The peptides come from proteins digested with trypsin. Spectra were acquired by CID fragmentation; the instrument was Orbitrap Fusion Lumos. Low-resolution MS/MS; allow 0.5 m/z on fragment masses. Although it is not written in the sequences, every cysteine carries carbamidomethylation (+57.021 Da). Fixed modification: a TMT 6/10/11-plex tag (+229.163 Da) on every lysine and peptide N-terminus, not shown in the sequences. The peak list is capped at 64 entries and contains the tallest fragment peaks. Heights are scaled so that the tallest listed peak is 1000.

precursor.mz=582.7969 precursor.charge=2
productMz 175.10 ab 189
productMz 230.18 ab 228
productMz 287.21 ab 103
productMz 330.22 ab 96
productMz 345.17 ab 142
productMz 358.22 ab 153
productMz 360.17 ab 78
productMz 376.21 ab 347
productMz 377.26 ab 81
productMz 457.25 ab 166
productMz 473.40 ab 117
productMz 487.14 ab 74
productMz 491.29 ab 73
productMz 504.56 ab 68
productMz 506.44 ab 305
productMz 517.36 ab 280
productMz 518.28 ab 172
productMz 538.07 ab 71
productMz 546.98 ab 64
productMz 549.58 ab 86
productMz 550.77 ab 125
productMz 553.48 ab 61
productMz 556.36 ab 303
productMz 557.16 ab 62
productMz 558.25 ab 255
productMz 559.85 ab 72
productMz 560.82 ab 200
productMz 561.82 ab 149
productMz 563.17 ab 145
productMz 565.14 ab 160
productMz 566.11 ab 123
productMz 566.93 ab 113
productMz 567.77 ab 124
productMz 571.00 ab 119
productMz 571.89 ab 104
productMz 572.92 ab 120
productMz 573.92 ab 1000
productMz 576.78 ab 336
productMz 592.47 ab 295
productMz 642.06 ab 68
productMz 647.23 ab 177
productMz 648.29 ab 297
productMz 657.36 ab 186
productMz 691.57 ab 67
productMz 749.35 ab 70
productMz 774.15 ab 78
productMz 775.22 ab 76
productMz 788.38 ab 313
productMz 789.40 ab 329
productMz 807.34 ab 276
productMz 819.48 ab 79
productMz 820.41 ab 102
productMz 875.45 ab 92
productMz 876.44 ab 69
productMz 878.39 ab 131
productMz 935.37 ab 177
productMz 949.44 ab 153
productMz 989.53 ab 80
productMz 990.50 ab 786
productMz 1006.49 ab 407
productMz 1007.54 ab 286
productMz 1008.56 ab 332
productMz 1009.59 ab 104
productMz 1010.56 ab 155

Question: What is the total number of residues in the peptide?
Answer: Number of residues: 9.

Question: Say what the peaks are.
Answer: 175.10 = y1, 807.34 = y7, 878.39 = y8, 287.21 = b1, 358.22 = b2, 457.25 = b3, 657.36 = b5, 788.38 = b6, 875.45 = b7, 990.50 = b8, 360.17 = y3-NH3, 491.29 = y4-NH3, 330.22 = a2, 573.92 = prec-H2O^2+

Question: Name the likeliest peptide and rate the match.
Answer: GAVEAMSDR, 0.99

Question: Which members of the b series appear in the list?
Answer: b1, b2, b3, b5, b6, b7 and b8.

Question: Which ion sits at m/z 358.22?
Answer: m/z 358.22 is b2: the first 2 residues (GA), charge 1+.

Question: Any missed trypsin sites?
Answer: None present.